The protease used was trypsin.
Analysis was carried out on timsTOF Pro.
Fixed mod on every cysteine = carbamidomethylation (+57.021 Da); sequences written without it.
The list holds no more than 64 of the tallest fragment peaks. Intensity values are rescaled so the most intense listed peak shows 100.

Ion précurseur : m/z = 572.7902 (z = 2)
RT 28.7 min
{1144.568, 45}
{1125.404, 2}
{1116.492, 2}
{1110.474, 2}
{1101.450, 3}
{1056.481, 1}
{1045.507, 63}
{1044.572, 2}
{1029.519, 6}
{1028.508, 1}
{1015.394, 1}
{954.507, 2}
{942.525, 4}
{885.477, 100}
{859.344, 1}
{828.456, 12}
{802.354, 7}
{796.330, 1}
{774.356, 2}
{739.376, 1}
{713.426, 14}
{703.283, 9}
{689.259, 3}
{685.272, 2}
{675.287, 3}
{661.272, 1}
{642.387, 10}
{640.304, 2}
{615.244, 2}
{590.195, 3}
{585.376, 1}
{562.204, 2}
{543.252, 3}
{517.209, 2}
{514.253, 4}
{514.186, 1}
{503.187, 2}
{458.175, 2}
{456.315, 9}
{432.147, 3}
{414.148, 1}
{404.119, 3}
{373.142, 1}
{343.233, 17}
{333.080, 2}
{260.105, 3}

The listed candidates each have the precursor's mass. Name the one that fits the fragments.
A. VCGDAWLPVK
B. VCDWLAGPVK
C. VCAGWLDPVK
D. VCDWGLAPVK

VCGDAWLPVK, choice A. How many b and y ions does each candidate match? 12 for A, 5 for B, 5 for C and 5 for D.

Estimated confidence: 0.99
Fragment ions:
mz,ion
260.105,b2+
343.233,y3+
404.119,int CGDA
414.148,b4-H2O+
432.147,b4+
456.315,y4+
503.187,b5+
514.253,y9-H2O++
642.387,y5+
661.272,a6+
689.259,b6+
713.426,y6+
774.356,a7+
802.354,b7+
828.456,y7+
885.477,y8+
1045.507,y9+
1144.568,precursor+